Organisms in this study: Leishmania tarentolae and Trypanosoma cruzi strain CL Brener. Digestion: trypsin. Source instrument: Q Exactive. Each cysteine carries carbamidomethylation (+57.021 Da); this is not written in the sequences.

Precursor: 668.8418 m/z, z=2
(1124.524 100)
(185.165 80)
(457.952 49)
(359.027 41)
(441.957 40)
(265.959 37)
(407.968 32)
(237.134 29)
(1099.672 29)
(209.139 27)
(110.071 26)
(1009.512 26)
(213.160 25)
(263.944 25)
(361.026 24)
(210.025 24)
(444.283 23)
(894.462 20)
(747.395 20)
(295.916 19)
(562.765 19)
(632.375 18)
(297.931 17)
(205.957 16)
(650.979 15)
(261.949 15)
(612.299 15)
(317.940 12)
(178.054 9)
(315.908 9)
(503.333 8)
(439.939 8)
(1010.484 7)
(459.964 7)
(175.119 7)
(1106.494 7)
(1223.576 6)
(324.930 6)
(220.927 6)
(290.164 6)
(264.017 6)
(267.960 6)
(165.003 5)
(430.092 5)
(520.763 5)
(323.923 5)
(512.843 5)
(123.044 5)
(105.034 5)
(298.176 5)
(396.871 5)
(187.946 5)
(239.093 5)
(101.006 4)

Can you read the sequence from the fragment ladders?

From precursor m/z 668.8418 and charge 2+, the neutral mass comes to 1335.669 Da.

From the C-terminus, the y series, with water plus one proton (19.018) as its origin:
y1 175.119: +156.101 = R
y(n) 503.333: +328.214 = a stretch of undetermined residues
y(n) 632.375: +129.042 = E
y(n) 747.395: +115.020 = D
y(n) 894.462: +147.067 = F
y(n) 1124.524: +230.062 = tentatively D + D
y(n) 1223.576: +99.052 = V
What remains between the final y ion and the whole peptide (MH+)? 113.10 = L/I

What the steps support is LV[230.062 Da]FDE[328.214 Da]R; they leave the rest open. L = Leu or Ile.

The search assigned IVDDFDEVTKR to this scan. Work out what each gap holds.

The gap of 230.062 is DD, calculated 230.054.
The gap of 328.214 is VTK, calculated 328.211.
The peptide's calculated mass is 1335.667 Da.

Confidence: 99%
Interpreted peaks: 175.119 y1 | 503.333 y4 | 632.375 y5 | 747.395 y6 | 894.462 y7 | 1009.512 y8 | 1124.524 y9 | 562.765 y9^2 | 1223.576 y10 | 612.299 y10^2 | 213.160 b2 | 1106.494 y9-H2O | 185.165 a2